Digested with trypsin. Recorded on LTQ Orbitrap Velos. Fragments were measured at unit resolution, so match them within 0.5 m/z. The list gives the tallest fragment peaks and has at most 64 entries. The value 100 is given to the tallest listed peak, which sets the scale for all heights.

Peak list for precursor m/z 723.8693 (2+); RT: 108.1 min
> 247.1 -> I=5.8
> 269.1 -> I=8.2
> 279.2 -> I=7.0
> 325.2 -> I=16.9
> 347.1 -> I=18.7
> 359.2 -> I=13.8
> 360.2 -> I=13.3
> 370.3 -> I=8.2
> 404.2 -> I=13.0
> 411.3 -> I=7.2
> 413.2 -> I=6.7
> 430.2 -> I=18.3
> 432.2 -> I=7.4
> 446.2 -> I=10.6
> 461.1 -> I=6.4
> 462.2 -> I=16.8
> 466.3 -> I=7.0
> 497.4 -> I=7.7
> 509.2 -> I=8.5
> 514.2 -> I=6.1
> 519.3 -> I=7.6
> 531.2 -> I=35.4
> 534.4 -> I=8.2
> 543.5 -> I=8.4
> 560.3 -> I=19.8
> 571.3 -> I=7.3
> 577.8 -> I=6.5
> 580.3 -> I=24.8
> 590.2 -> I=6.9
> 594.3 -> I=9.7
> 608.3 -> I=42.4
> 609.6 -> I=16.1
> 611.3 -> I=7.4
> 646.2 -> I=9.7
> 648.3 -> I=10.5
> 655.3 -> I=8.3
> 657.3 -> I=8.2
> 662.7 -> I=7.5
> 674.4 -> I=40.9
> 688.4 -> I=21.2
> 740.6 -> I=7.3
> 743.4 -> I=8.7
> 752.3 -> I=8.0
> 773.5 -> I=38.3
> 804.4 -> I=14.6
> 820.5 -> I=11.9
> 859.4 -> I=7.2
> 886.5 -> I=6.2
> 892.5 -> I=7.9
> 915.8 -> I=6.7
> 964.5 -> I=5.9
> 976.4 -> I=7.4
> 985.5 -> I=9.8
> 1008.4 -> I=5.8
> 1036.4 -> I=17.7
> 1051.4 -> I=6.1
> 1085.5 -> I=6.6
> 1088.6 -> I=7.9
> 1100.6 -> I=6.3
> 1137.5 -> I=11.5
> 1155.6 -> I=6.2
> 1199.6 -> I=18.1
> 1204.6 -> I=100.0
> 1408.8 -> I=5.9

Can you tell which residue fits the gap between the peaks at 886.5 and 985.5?
Measured gap 99.0 versus residue mass 99.1: a match to valine (V).

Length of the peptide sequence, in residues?
It has 13 residues.

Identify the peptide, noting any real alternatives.
IEPGNYVLVDGDR
Reliability: 99%

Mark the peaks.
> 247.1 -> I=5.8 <?>
> 269.1 -> I=8.2 <?>
> 279.2 -> I=7.0 <?>
> 325.2 -> I=16.9 <?>
> 347.1 -> I=18.7 <y3>
> 359.2 -> I=13.8 <?>
> 360.2 -> I=13.3 <?>
> 370.3 -> I=8.2 <?>
> 404.2 -> I=13.0 <?>
> 411.3 -> I=7.2 <?>
> 413.2 -> I=6.7 <?>
> 430.2 -> I=18.3 <?>
> 432.2 -> I=7.4 <?>
> 446.2 -> I=10.6 <?>
> 461.1 -> I=6.4 <?>
> 462.2 -> I=16.8 <y4>
> 466.3 -> I=7.0 <?>
> 497.4 -> I=7.7 <?>
> 509.2 -> I=8.5 <?>
> 514.2 -> I=6.1 <?>
> 519.3 -> I=7.6 <?>
> 531.2 -> I=35.4 <?>
> 534.4 -> I=8.2 <?>
> 543.5 -> I=8.4 <?>
> 560.3 -> I=19.8 <?>
> 571.3 -> I=7.3 <?>
> 577.8 -> I=6.5 <?>
> 580.3 -> I=24.8 <?>
> 590.2 -> I=6.9 <?>
> 594.3 -> I=9.7 <?>
> 608.3 -> I=42.4 <?>
> 609.6 -> I=16.1 <?>
> 611.3 -> I=7.4 <?>
> 646.2 -> I=9.7 <?>
> 648.3 -> I=10.5 <?>
> 655.3 -> I=8.3 <?>
> 657.3 -> I=8.2 <b6-NH3 or y6-NH3>
> 662.7 -> I=7.5 <?>
> 674.4 -> I=40.9 <y6>
> 688.4 -> I=21.2 <?>
> 740.6 -> I=7.3 <?>
> 743.4 -> I=8.7 <?>
> 752.3 -> I=8.0 <?>
> 773.5 -> I=38.3 <y7>
> 804.4 -> I=14.6 <?>
> 820.5 -> I=11.9 <?>
> 859.4 -> I=7.2 <?>
> 886.5 -> I=6.2 <b8>
> 892.5 -> I=7.9 <?>
> 915.8 -> I=6.7 <?>
> 964.5 -> I=5.9 <?>
> 976.4 -> I=7.4 <?>
> 985.5 -> I=9.8 <b9>
> 1008.4 -> I=5.8 <?>
> 1036.4 -> I=17.7 <?>
> 1051.4 -> I=6.1 <?>
> 1085.5 -> I=6.6 <?>
> 1088.6 -> I=7.9 <?>
> 1100.6 -> I=6.3 <b10>
> 1137.5 -> I=11.5 <?>
> 1155.6 -> I=6.2 <?>
> 1199.6 -> I=18.1 <?>
> 1204.6 -> I=100.0 <y11>
> 1408.8 -> I=5.9 <?>

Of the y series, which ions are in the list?
y3, y4, y6, y7 and y11.

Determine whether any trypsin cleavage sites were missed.
No site was missed.

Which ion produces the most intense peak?
For m/z 1204.6, the assignment is y11: the last 11 residues (PGNYVLVDGDR), charge 1+.

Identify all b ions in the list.
b8, b9 and b10.